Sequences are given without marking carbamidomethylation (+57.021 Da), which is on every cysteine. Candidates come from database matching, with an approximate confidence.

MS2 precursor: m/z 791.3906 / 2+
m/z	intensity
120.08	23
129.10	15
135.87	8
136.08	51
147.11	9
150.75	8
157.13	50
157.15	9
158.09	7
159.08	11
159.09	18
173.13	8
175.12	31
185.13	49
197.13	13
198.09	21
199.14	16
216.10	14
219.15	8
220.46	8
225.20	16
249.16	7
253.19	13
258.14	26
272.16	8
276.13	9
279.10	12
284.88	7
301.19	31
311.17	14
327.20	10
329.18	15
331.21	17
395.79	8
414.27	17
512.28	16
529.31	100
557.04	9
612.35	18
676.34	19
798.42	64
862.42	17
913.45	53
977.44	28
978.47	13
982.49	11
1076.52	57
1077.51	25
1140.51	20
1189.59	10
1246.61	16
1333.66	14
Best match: LASGLYDWM(ox)PTGVR
Reliability: 99%
Runners-up: none
Elemental formula: C71H108N18O21S
Theoretical neutral mass: 1580.7657 Da
Share of listed intensity explained: 71%
Backbone bonds with an ion: 10 of 13
Protein match: Proline--tRNA ligase (proS, B4F249)
Protein's organism: Proteus mirabilis
Neutral mass: 1580.767 Da
Annotation:
120.08	23	unknown
129.10	15	unknown
135.87	8	unknown
136.08	51	immonium Y
147.11	9	unknown
150.75	8	unknown
157.13	50	a2+
157.15	9	unknown
158.09	7	y1-NH3+
159.08	11	AS internal
159.09	18	immonium W
173.13	8	unknown
175.12	31	y1+
185.13	49	b2+
197.13	13	unknown
198.09	21	ASG-H2O internal
199.14	16	unknown
216.10	14	ASG internal
219.15	8	unknown
220.46	8	unknown
225.20	16	unknown
249.16	7	unknown
253.19	13	unknown
258.14	26	SGL internal
272.16	8	b3+
276.13	9	unknown
279.10	12	YD internal
284.88	7	unknown
301.19	31	a4+
311.17	14	b4-H2O+
327.20	10	unknown
329.18	15	b4+
331.21	17	y3+
395.79	8	unknown
414.27	17	unknown
512.28	16	y5-NH3+
529.31	100	y5+
557.04	9	unknown
612.35	18	y6-CH4SO+
676.34	19	y6+
798.42	64	y7-CH4SO+
862.42	17	y7+
913.45	53	y8-CH4SO+
977.44	28	y8+
978.47	13	unknown
982.49	11	unknown
1076.52	57	y9-CH4SO+
1077.51	25	unknown
1140.51	20	y9+
1189.59	10	unknown
1246.61	16	unknown
1333.66	14	unknown

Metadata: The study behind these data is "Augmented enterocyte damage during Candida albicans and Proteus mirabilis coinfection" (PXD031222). Organisms in this study: Candida albicans and Proteus mirabilis HI4320. Experimental condition: strain: HI4320; medium: KBM cell culture medium; treatment: none (unconditioned medium); time: 5 h. The proteins had been digested by trypsin. Measurements were performed with Q Exactive HF as the instrument.